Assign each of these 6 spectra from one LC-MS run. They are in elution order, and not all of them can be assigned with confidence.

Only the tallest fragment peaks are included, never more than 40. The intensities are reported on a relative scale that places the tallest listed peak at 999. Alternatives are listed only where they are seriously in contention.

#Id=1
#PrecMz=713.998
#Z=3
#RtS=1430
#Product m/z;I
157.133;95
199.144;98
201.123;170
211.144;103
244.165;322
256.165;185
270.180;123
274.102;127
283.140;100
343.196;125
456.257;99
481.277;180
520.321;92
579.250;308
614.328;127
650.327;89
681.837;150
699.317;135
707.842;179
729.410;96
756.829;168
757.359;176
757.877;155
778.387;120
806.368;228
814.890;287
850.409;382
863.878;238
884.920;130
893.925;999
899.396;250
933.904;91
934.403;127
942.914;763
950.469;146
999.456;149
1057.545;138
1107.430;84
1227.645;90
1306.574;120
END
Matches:
* AAISADVDSSDKSDAKPAS[Phospho]PK | 0.95
Chemical formula: C85H143N24O38P | Calculated mass: 2138.9733 Da | Order not shown by the fragments: S9-D14, A15-K16, P17-S19, P20-K21
Peak assignments:
201.123 IS internal
244.165 y2+
256.165 b3+
274.102 SAD internal
343.196 b4+
481.277 y5-H3PO4+
579.250 y5+
650.327 y13-H3PO4++
699.317 y13++
707.842 y14-H3PO4++
756.829 y14++
778.387 y7+
806.368 y15++
814.890 y16-H3PO4++
850.409 y17-H3PO4++
863.878 y16++
893.925 y18-H3PO4++
899.396 y17++
933.904 y18-H2O++
934.403 y18-NH3++
942.914 y18++
950.469 y19-H3PO4++
999.456 y19++

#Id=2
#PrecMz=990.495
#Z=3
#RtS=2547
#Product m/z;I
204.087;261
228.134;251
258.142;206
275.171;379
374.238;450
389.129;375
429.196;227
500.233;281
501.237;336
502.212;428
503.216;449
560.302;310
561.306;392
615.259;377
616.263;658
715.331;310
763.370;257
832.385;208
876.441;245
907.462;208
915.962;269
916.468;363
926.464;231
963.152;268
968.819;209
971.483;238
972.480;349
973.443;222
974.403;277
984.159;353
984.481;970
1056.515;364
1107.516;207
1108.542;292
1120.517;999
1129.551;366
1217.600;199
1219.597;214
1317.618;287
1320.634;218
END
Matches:
* QVTELDKQAEHLQQTVPDDKM[Oxidation]EEIK picked at isotope +1 | 0.55
Peak assignments:
228.134 b2+
915.962 b16-H2O++
916.468 b16-NH3++
968.819 parent-CH4SO+++
984.159 parent-H2O+++
984.481 parent-NH3+++
1056.515 y9-CH4SO+
1120.517 y9+
1217.600 b21-NH3++
1219.597 y10+
1320.634 y11+

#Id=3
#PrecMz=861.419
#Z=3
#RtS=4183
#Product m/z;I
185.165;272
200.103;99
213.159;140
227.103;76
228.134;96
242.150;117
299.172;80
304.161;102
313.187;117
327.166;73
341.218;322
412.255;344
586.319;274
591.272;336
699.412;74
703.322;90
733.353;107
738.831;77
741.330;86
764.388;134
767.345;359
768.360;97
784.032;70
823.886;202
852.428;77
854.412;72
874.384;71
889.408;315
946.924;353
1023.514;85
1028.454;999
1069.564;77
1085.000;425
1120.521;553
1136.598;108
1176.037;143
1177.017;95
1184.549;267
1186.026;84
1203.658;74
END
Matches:
* IVQAIYDMLGASSSNRPADSAEER picked at isotope +2 | 0.99
Chemical formula: C107H174N32O40S | Calculated mass: 2579.2286 Da | Protein's organism: Nasonia vitripennis | Order not shown by the fragments: I1-V2, S12-R16, P17-D19, S20-E22, E23-R24
Peak assignments:
185.165 a2+
200.103 QA internal
213.159 b2+
228.134 VQ internal
242.150 LGA internal
299.172 VQA internal
304.161 y2+
313.187 QAI internal
341.218 b3+
412.255 b4+
591.272 y5+
703.322 y13++
738.831 y14++
767.345 y15++
823.886 y16++
874.384 y8+
889.408 y17++
946.924 y18++
1028.454 y19++
1085.000 y20++
1120.521 y21++
1176.037 y22-NH3++
1184.549 y22++

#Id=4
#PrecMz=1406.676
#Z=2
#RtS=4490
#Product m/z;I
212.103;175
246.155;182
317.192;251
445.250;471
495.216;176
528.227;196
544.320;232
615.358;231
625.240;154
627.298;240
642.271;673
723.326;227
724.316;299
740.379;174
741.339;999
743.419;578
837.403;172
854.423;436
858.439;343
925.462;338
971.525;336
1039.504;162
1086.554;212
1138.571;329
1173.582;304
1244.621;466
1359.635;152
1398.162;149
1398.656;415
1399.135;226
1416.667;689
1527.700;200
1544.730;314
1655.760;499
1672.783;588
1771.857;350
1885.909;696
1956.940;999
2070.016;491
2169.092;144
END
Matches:
* NPATEEVIANVQQGDASDIDQAVQAAR picked at isotope +2 | 0.99
Chemical formula: C115H188N36O46 | Calculated mass: 2809.3478 Da | Protein's organism: Nasonia vitripennis | Order not shown by the fragments: N1-P2, A3-E6, A26-R27
Peak assignments:
212.103 b2+
246.155 y2+
317.192 y3+
445.250 y4+
495.216 b5-H2O+
528.227 PATEE internal
544.320 y5+
615.358 y6+
625.240 b6-NH3+
627.298 PATEEV internal
642.271 b6+
723.326 b7-H2O+
724.316 b7-NH3+
741.339 b7+
743.419 y7+
837.403 b8-NH3+
854.423 b8+
858.439 y8+
925.462 b9+
971.525 y9+
1039.504 b10+
1086.554 y10+
1138.571 b11+
1173.582 y11+
1244.621 y12+
1359.635 y13+
1398.656 y14-H2O+
1416.667 y14+
1527.700 y15-NH3+
1544.730 y15+
1655.760 y16-NH3+
1672.783 y16+
1771.857 y17+
1885.909 y18+
1956.940 y19+
2070.016 y20+
2169.092 y21+

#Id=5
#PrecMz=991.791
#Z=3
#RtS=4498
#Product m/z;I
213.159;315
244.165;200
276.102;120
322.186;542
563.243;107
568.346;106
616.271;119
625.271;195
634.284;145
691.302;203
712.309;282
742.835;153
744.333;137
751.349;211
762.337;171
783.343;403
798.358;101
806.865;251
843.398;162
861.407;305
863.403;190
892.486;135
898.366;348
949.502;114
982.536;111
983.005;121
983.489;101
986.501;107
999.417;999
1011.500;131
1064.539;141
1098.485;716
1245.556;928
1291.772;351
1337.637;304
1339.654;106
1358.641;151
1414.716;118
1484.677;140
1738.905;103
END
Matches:
* IVVSNIHGEDSGEM[Oxidation]QLFVTDASGMDFR picked at isotope +3 | 0.99
Chemical formula: C126H196N34O45S2 | Calculated mass: 2969.3535 Da | Order not shown by the fragments: I1-V2, V3-E9, S11-E13, G23-D25, F26-R27
Peak assignments:
213.159 b2+
276.102 M[Oxidation]Q internal
322.186 y2+
625.271 y5+
712.309 y6+
742.835 b14++
783.343 y7+
798.358 b15-NH3++
806.865 b15++
863.403 b16++
898.366 y8+
949.502 b9+
999.417 y9+
1064.539 b10+
1098.485 y10+
1245.556 y11+
1337.637 b13+
1358.641 y12+
1484.677 b14+

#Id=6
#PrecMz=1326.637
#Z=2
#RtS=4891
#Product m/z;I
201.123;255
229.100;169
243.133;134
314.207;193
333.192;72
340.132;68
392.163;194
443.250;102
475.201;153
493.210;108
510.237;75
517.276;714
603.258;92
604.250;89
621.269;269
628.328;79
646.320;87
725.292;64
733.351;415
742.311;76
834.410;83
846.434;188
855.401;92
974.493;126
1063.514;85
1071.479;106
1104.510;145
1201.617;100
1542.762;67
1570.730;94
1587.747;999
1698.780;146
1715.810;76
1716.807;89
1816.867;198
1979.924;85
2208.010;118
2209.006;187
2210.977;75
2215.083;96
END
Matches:
* SLLEPMYTQPC[Carbamidomethyl]ENLQISEPSWK picked at isotope +2 | 0.99
Chemical formula: C117H180N28O38S2 | Calculated mass: 2649.2455 Da | Order not shown by the fragments: S1-L2, P5-M6, P10-E12, N13-L14, P19-S20, W21-K22
Peak assignments:
201.123 b2+
229.100 PM internal
243.133 LE internal
314.207 b3+
333.192 y2+
392.163 PMY internal
443.250 b4+
493.210 PMYT internal
517.276 y4+
621.269 PMYTQ internal
646.320 y5+
733.351 y6+
834.410 b7+
846.434 y7+
974.493 y8+
1063.514 b9+
1104.510 y18++
1201.617 y10+
1570.730 y13-NH3+
1587.747 y13+
1698.780 y14-NH3+
1715.810 y14+
1716.807 y14+ isotope
1816.867 y15+
1979.924 y16+
2208.010 y18+
2209.006 y18+ isotope

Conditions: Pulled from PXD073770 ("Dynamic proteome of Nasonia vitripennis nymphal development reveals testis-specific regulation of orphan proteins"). Organism: Nasonia vitripennis. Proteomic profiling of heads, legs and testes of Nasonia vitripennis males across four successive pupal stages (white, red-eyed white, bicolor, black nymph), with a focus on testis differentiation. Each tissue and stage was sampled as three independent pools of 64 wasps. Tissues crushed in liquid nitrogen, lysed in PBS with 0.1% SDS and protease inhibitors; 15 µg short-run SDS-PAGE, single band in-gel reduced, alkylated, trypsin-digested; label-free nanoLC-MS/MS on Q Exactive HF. The proteins had been digested by trypsin. Spectrometer: Q Exactive HF.